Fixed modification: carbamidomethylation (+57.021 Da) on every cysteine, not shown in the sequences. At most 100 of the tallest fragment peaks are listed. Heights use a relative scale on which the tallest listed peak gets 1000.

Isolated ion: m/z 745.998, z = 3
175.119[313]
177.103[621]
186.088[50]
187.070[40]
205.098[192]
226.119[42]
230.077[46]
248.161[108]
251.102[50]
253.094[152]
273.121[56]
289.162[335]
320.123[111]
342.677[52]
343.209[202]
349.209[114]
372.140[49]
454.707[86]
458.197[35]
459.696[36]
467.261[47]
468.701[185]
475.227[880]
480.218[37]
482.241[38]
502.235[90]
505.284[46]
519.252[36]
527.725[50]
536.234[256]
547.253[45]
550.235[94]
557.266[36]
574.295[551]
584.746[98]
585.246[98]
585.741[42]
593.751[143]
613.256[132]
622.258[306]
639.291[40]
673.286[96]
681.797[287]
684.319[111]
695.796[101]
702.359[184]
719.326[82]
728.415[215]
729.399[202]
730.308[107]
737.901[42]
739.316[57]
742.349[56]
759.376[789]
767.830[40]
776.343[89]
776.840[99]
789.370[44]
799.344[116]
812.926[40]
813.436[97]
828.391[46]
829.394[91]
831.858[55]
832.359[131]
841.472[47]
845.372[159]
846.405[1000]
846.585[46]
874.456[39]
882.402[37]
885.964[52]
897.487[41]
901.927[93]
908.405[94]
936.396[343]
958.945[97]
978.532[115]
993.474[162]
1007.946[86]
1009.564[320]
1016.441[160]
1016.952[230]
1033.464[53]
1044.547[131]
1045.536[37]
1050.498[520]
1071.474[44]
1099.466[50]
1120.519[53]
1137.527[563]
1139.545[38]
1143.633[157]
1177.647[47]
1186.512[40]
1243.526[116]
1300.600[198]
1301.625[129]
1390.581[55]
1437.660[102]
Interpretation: GFDNLHDHYSGFSGQVGENR (prob. 0.99)
PTMs: none
Formula: C96H134N30O33
Calculated mass: 2234.9730 Da
Share of listed intensity explained: 74%
Backbone bonds with an ion: 17 of 19
From protein: LytR family Transcriptional regulator (FRAAL5686, Q0RDZ7)
Residues: 262-281
Taxon: Frankia alni
Fragment matches:
  175.119 y1
  177.103 a2
  186.088 internal GQ
  187.070 internal GE
  205.098 b2
  230.077 internal DN
  251.102 internal YS
  253.094 internal HD
  273.121 internal SGQ
  289.162 y2
  320.123 b3
  342.677 y6-H2O^2
  458.197 y4-NH3
  459.696 b8-H2O^2
  468.701 b8^2
  475.227 y4
  480.218 internal DNLH
  547.253 b5
  550.235 b9^2
  557.266 y5-NH3
  574.295 y5
  584.746 b10-H2O^2
  585.246 b10-NH3^2
  593.751 b10^2
  613.256 b11-H2O^2
  622.258 b11^2
  684.319 b6
  695.796 b12^2
  702.359 y6
  719.326 y13^2
  730.308 b13-H2O^2
  739.316 b13^2
  742.349 y7-NH3
  759.376 y7
  767.830 b14^2
  776.840 y14^2
  799.344 b7
  828.391 y8-H2O
  829.394 y8-NH3
  831.858 b15^2
  845.372 y15^2
  846.405 y8
  901.927 y16^2
  908.405 a8
  936.396 b8
  958.945 y17^2
  993.474 y9
  1007.946 y18-NH3^2
  1016.441 y18^2
  1016.952 y18^2 M+1
  1033.464 y10-NH3
  1050.498 y10
  1071.474 a9
  1099.466 b9
  1120.519 y11-NH3
  1137.527 y11
  1186.512 b10
  1243.526 b11
  1300.600 y12
  1390.581 b12
  1437.660 y13

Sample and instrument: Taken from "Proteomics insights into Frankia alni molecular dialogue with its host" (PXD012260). Taxonomy: Frankia alni ACN14a. Conditions of this sample: strain: ACN14a. enzyme=trypsin. Instrument used: Q Exactive.